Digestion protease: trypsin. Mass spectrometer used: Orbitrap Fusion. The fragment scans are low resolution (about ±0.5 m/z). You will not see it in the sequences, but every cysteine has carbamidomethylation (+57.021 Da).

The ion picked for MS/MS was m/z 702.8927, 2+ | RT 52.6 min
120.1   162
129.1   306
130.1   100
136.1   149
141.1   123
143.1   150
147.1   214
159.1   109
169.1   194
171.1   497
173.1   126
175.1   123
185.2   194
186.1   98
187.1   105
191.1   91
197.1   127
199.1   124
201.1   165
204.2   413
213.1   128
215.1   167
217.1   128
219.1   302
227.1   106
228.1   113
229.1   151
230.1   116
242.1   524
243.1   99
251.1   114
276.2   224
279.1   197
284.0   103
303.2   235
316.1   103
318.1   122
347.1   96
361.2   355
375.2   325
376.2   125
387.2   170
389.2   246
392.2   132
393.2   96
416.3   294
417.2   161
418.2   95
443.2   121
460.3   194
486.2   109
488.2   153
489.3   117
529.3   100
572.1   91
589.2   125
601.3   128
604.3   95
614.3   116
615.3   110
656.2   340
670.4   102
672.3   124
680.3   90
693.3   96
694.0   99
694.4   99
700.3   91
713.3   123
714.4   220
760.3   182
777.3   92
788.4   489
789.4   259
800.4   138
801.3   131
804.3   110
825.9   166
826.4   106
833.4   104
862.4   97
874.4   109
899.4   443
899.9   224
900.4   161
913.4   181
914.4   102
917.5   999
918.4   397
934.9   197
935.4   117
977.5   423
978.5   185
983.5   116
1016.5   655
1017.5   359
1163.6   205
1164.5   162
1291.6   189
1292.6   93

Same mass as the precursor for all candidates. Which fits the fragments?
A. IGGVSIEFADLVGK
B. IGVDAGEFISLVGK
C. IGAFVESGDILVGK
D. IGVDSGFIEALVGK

C, IGAFVESGDILVGK. b and y ions that find a matching peak: 11 for A, 7 for B, 14 for C and 9 for D.

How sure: high
Explained peaks: [(147.1, "y1 +K"), (204.2, "y2 +G"), (303.2, "y3 +V"), (416.3, "y4 +L"), (529.3, "y5 +I"), (788.4, "y8 +SGD"), (917.5, "y9 +E"), (1016.5, "y10 +V"), (1163.6, "y11 +F"), (1291.6, "y13 +GA"), (171.1, "b2 +IG"), (242.1, "b3 +A"), (389.2, "b4 +F"), (488.2, "b5 +V"), (129.1, "y1-H2O"), (187.1, "y2-NH3"), (143.1, "a2"), (361.2, "a4"), (460.3, "a5"), (694.0, "p-H2O²⁺"), (120.1, "imm F"), (789.4, "y8 isotope"), (918.4, "y9 isotope"), (1017.5, "y10 isotope"), (1164.5, "y11 isotope"), (1292.6, "y13 isotope")]